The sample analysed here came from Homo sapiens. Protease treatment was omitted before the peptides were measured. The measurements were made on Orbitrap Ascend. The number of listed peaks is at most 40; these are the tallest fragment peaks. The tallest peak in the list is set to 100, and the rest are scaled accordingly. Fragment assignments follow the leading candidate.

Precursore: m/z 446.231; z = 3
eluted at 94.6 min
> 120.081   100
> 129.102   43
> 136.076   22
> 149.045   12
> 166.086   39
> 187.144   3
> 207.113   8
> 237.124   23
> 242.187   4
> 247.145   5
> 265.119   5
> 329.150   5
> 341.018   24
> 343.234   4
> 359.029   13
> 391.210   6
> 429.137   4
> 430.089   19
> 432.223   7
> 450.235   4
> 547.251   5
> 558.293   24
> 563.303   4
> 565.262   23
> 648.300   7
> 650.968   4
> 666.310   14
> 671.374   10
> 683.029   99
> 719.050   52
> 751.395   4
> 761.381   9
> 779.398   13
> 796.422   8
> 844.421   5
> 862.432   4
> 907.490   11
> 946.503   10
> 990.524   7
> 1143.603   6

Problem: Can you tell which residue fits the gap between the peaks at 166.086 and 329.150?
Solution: The two peaks differ by 163.064; this matches tyrosine (Y), residue mass 163.063.

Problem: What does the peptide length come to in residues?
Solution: 11 residues in total.

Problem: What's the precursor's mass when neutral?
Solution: (m/z − 1.00728) × 3 = 1335.671 Da.

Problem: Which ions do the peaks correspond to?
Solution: imm. F = 120.081, imm. Y = 136.076, y1 = 166.086, int TY-CO = 237.124, int LK = 242.187, int TY = 265.119, y2 = 329.150, int TLK = 343.234, b4-H2O = 432.223, b4 = 450.235, b5-H2O = 547.251, y4 = 558.293, b5 = 565.262, b6-H2O = 648.300, b6 = 666.310, y5 = 671.374, a7 = 751.395, b7-H2O = 761.381, b7 = 779.398, b8 = 907.490, b9-H2O = 990.524

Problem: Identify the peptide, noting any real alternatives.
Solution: {"KSFSDTLKTYF": "99%"}